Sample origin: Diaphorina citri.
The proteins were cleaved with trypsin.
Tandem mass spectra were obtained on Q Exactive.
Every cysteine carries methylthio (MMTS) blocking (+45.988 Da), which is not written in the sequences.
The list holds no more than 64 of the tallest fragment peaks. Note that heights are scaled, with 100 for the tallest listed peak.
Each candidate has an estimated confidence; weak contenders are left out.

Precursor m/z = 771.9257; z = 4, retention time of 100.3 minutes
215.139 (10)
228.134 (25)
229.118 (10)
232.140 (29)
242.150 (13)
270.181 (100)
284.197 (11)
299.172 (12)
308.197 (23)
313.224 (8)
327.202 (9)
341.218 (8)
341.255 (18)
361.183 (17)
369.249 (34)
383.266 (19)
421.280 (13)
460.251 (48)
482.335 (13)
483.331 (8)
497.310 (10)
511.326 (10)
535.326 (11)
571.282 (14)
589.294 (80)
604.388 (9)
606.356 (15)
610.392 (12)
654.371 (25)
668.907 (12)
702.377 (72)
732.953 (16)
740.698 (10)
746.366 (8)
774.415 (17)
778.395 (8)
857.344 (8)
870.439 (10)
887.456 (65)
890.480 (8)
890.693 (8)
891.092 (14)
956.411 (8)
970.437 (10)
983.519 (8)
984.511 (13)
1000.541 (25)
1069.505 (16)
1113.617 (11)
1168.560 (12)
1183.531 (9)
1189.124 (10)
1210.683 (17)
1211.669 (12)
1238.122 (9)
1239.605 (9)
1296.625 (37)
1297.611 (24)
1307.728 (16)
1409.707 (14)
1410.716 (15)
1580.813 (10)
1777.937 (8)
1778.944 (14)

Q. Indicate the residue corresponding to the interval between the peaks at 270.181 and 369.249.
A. Observed difference: 99.068. Matching residue: valine (V). Residue mass: 99.068.

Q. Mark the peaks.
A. 232.14: y2 +GR, 361.18: y3 +E, 460.25: y4 +V, 589.29: y5 +E, 702.38: y6 +L, 887.46: y8 +NA, 1000.54: y9 +L, 1113.62: y10 +I, 1210.68: y11 +P, 1307.73: y12 +P, 654.37: y12^2, 270.18: b3 +VVA, 369.25: b4 +V, 482.34: b5 +I, 610.39: b7 +GA, 1777.94: b17, 571.28: y5-18, 870.44: y8-17, 983.52: y9-17, 341.26: a4, 228.13: int VQ, 229.12: int DL, 242.15: int IGA, 284.20: int AVI, 299.17: int LNA, 308.20: int LPP, 327.20: int GAVV, 341.22: int ILN, 383.27: int VAVI, 421.28: int LPPI, 535.33: int PPILN, 606.36: int PPILNA, 1778.94: b17 M+1

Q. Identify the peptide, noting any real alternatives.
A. {"VVAVIGAVVDVQFDHDLPPILNALEVEGR": "very strong, 99%"}

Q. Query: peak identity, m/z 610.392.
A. It is b7 at m/z 610.392: the first 7 residues (VVAVIGA), charge 1+.